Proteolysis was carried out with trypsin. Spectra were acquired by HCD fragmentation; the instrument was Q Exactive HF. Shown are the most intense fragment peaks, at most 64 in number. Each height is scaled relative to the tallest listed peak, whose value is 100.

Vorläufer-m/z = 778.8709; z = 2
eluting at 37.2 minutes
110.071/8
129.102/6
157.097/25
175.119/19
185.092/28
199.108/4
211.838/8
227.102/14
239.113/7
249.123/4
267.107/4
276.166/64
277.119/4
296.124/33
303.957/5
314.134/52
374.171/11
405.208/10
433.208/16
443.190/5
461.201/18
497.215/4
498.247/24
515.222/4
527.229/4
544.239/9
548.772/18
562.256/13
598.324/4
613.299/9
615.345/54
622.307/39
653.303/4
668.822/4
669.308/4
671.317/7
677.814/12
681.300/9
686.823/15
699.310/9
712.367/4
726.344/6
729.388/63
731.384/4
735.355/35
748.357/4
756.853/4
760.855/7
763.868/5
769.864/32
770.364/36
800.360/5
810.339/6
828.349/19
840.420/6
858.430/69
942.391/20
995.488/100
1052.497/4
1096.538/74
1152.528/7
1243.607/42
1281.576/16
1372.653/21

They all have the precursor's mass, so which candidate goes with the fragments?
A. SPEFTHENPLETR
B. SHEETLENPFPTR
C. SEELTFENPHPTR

Option A, SPEFTHENPLETR.

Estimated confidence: confident, 99%
What each peak is:
  110.071 imm. H
  157.097 a2
  175.119 y1
  185.092 b2
  199.108 int. PE-CO
  227.102 int. PE
  239.113 int. TH
  249.123 int. FT
  267.107 int. HE
  276.166 y2
  277.119 int. EF
  296.124 b3-H2O
  314.134 b3
  374.171 int. PEF
  405.208 y3
  433.208 a4
  443.190 b4-H2O
  461.201 b4
  498.247 y8^2
  515.222 int. EFTH
  544.239 b5-H2O
  548.772 y9^2
  562.256 b5
  598.324 y5-NH3
  613.299 y10-H2O^2
  615.345 y5
  622.307 y10^2
  671.317 a6
  677.814 y11-H2O^2
  681.300 b6-H2O
  686.823 y11^2
  699.310 b6
  712.367 y6-NH3
  726.344 y12-H2O^2
  729.388 y6
  735.355 y12^2
  769.864 precursor-H2O^2
  770.364 precursor-NH3^2
  800.360 a7
  810.339 b7-H2O
  828.349 b7
  840.420 y7-H2O
  858.430 y7
  942.391 b8
  995.488 y8
  1096.538 y9
  1152.528 b10
  1243.607 y10
  1281.576 b11
  1372.653 y11